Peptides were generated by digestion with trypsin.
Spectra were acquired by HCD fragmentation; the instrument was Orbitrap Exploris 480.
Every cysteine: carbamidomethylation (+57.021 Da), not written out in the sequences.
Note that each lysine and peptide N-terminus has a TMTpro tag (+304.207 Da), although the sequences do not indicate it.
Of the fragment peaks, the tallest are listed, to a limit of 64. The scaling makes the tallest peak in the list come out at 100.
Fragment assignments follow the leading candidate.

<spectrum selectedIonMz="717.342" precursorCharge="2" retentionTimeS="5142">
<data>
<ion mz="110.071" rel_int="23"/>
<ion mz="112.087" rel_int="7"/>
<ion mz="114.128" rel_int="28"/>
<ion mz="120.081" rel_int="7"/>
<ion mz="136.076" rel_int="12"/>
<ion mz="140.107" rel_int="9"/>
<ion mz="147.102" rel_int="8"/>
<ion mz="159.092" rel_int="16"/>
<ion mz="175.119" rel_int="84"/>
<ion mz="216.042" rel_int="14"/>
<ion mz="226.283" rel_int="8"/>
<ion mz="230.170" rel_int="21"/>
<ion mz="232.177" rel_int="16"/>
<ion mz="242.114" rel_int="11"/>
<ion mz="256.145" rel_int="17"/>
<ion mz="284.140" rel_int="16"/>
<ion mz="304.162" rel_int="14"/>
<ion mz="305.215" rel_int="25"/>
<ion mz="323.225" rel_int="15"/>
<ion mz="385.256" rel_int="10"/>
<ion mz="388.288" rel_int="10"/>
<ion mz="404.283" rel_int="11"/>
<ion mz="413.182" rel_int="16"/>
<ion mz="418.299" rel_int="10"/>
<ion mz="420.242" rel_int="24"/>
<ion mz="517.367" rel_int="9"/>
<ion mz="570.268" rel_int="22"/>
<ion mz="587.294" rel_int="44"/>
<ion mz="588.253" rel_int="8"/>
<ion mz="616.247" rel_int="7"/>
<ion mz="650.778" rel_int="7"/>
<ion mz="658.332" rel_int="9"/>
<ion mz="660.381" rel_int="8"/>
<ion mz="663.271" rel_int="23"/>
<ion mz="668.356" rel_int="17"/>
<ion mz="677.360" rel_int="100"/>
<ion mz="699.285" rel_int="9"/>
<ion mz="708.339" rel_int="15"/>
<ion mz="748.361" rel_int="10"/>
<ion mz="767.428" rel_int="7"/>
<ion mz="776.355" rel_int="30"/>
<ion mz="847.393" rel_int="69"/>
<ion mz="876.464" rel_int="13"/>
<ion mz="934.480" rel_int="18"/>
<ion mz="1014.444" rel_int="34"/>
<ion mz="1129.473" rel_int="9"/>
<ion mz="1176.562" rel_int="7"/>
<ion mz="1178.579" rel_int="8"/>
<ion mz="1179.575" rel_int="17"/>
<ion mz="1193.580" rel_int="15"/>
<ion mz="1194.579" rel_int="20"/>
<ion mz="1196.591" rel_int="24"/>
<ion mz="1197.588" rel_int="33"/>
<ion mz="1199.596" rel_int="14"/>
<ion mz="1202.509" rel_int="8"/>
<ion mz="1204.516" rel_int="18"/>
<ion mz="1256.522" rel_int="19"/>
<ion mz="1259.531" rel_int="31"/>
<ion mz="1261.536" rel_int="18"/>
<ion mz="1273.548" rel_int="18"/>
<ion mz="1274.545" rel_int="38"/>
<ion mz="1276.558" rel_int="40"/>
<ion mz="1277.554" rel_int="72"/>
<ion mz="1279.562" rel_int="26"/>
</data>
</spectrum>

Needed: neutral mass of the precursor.
1432.669 Da, found by subtracting 1.00728 from the m/z and multiplying the difference by 2.

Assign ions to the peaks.
175.119 is y1 +R; 304.162 is y2 +E; 587.294 is y4 +PW; 658.332 is y5 +A; 1014.444 is y7 +Y[+79.9663]I; 420.242 is b1 +D; 663.271 is b2 +Y[+79.9663]; 776.355 is b3 +I; 847.393 is b4 +A; 570.268 is y4-NH3; 748.361 is a3; 668.356 is precursor-H3PO4++; 708.339 is precursor-H2O++; 413.182 is internal PWE; 112.087 is imm. R-NH3; 136.076 is imm. Y; 159.092 is imm. W; 216.042 is imm. Y(ph); 305.215 is tag ion

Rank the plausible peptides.
DY[+79.9663]IAPWER, 0.99

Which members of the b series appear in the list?
b1, b2, b3 and b4.

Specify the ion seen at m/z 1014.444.
m/z 1014.444, ion y7, the last 7 residues (YIAPWER), charge 1+.

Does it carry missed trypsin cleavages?
No missed cleavages.

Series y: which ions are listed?
y1, y2, y4, y5 and y7.